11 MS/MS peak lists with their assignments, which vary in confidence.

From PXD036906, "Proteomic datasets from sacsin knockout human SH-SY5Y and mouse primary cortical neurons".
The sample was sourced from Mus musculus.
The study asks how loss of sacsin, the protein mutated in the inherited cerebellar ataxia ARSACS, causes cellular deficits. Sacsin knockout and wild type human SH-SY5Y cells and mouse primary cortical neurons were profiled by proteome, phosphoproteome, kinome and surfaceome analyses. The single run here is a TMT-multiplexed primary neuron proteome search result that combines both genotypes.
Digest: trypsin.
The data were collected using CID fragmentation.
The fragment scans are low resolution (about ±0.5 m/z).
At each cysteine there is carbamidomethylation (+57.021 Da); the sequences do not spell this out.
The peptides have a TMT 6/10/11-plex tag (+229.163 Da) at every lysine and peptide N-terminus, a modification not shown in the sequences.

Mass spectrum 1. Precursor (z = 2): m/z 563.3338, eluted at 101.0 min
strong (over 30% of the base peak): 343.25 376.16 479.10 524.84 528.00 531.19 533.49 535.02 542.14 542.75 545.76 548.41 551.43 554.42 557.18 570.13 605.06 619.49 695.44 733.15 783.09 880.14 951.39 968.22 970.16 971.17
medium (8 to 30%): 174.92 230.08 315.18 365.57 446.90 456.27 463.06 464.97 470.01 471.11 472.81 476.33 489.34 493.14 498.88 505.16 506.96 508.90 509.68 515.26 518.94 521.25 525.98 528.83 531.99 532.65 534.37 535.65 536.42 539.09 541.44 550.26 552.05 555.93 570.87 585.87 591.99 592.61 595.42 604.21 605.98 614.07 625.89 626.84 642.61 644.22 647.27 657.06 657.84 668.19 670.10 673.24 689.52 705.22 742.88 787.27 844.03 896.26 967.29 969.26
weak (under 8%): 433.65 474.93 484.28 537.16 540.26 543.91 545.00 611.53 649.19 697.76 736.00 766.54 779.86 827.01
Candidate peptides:
1. LLNYFAR (70%)
Identified fragments:
y1: 174.92
b1: 343.25
b2: 456.27
a3: 542.14
b3-H2O: 552.05
precursor-H2O 2+: 554.42
y4: 555.93
b3: 570.13
y5: 670.10
b4: 733.15
y6: 783.09
b5: 880.14
b6: 951.39

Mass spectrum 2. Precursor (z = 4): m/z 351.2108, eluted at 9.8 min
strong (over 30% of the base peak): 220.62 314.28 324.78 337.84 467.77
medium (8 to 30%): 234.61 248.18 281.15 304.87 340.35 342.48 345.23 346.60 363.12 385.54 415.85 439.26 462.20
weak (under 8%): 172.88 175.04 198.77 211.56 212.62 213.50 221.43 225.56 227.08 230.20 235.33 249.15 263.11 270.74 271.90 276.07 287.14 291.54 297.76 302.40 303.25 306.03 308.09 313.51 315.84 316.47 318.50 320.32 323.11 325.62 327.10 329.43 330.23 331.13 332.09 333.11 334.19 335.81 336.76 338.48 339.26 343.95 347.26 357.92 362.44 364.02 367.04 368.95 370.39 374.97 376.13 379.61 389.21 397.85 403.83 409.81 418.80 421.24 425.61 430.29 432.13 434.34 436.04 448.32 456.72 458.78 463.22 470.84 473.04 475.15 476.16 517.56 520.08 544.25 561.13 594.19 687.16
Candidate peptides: unknown

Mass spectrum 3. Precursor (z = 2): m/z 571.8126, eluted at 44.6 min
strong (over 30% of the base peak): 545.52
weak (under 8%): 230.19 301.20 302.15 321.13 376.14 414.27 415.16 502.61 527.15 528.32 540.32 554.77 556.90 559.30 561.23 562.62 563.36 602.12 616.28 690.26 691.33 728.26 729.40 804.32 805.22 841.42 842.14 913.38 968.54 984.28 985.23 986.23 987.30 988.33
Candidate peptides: unknown

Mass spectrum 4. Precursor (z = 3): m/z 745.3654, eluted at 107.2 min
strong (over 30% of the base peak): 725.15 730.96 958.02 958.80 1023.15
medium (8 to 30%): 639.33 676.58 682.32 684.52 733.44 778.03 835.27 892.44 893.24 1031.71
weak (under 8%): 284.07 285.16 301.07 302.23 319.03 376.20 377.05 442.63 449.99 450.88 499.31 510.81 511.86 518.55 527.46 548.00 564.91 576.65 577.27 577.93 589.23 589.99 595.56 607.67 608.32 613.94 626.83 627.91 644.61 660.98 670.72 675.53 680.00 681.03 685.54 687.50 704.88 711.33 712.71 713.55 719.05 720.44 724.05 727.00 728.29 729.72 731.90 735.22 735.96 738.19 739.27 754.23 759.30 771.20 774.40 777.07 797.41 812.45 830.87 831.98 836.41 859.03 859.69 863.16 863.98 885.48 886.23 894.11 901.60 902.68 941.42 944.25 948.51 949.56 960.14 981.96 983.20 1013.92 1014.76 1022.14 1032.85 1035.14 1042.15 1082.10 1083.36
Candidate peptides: none found

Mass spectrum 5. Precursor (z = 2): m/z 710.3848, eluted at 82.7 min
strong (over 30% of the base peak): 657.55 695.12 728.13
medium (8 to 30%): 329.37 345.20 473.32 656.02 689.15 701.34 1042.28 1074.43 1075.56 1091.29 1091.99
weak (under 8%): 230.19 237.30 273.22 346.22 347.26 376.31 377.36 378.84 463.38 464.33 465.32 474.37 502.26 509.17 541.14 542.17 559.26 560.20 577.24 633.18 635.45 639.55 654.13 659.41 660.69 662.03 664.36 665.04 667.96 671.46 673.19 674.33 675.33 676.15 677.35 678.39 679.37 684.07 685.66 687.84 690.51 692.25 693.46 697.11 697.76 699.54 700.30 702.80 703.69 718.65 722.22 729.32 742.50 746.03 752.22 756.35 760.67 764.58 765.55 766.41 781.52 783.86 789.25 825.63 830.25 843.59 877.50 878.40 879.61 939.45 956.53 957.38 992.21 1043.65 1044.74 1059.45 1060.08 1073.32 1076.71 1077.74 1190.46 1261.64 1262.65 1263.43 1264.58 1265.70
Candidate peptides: no reliable match

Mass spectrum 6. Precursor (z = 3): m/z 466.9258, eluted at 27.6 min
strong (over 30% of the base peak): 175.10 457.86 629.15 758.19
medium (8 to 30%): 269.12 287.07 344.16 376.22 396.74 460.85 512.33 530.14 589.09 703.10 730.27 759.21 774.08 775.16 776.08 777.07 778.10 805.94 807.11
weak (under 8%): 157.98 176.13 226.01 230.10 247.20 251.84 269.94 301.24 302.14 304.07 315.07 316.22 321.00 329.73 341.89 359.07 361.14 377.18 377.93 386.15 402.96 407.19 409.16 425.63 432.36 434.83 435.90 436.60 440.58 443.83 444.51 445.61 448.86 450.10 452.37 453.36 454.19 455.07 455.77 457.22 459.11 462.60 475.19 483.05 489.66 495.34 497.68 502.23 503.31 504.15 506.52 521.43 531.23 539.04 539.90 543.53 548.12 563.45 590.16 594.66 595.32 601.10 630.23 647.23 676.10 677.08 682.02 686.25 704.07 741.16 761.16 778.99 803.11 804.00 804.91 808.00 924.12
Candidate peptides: unidentified

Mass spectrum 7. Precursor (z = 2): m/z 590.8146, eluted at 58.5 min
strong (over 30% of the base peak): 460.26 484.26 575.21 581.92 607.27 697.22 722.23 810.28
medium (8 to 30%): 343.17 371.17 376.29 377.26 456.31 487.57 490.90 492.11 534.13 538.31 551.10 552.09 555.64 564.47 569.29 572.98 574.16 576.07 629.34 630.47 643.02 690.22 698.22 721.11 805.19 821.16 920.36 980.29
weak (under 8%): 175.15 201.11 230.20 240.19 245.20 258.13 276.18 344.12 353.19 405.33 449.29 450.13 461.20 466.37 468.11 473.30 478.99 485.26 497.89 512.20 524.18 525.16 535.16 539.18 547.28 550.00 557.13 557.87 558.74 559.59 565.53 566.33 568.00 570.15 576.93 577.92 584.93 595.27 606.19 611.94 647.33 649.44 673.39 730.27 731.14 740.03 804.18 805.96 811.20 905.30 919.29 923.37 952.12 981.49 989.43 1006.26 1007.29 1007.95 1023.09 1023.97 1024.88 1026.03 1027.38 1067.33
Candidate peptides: unknown

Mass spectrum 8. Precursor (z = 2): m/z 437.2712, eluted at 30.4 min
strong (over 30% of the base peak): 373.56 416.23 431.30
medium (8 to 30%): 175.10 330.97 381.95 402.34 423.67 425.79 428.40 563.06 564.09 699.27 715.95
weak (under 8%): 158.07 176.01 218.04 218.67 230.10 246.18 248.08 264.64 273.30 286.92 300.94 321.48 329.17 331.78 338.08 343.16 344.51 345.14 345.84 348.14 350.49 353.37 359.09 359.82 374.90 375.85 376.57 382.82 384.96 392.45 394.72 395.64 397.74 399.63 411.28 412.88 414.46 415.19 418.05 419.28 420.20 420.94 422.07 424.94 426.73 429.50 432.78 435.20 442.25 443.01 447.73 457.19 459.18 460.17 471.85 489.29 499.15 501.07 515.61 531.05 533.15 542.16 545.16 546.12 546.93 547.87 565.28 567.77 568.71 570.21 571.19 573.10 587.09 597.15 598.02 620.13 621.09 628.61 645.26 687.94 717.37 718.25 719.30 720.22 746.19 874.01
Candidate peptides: unknown

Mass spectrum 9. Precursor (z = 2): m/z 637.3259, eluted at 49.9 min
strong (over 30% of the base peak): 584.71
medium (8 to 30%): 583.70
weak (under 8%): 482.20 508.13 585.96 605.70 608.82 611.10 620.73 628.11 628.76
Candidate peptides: unknown

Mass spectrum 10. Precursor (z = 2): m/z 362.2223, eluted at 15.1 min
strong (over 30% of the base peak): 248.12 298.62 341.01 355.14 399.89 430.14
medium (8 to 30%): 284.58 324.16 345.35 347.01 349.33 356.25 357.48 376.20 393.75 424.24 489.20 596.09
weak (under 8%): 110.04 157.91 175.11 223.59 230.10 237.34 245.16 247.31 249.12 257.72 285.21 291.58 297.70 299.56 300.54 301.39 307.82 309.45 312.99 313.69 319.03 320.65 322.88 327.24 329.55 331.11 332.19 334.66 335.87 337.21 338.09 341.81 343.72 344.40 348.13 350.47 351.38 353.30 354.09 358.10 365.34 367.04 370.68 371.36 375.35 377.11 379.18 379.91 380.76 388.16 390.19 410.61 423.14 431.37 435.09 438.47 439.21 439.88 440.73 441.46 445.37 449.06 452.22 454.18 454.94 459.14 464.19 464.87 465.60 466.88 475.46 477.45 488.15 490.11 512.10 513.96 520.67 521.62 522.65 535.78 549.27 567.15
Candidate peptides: unidentified

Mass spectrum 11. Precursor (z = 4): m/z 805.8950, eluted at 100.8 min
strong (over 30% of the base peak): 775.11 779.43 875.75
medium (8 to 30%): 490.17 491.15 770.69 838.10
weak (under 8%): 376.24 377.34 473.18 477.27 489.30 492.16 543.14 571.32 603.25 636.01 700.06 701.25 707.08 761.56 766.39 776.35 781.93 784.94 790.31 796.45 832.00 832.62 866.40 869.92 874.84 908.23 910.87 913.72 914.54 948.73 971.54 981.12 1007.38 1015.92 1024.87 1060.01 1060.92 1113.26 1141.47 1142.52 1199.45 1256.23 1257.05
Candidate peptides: unknown